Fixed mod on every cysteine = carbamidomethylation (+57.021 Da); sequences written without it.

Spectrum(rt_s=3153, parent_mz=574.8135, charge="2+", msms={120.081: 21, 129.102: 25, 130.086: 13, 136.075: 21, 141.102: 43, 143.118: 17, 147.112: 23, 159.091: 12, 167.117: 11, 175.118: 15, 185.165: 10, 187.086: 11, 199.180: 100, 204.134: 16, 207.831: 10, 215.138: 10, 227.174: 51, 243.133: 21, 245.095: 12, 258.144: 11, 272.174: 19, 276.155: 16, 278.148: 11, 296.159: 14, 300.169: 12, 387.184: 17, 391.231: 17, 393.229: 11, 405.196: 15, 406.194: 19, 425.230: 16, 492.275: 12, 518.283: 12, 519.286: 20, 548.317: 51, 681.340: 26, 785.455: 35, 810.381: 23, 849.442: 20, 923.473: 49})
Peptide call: LWPM[Oxidation]ITPFK (near certain, 98%)
Modifications: oxidation on M4
Molecular formula: C57H85N11O12S
Calculated monoisotopic mass: 1147.6100 Da
Precursor mass error: +2.1 ppm
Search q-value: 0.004
Peak assignments: 120.081 (immonium F) | 129.102 (y1-18) | 130.086 (y1-17) | 147.112 (y1) | 159.091 (immonium W) | 272.174 (a2) | 300.169 (b2) | 391.231 (y3) | 393.229 (y7-64^2) | 425.230 (y7^2) | 492.275 (y4) | 785.455 (y7-64) | 849.442 (y7)

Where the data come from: Protein digestion was performed with trypsin. Instrument: Q Exactive, HCD.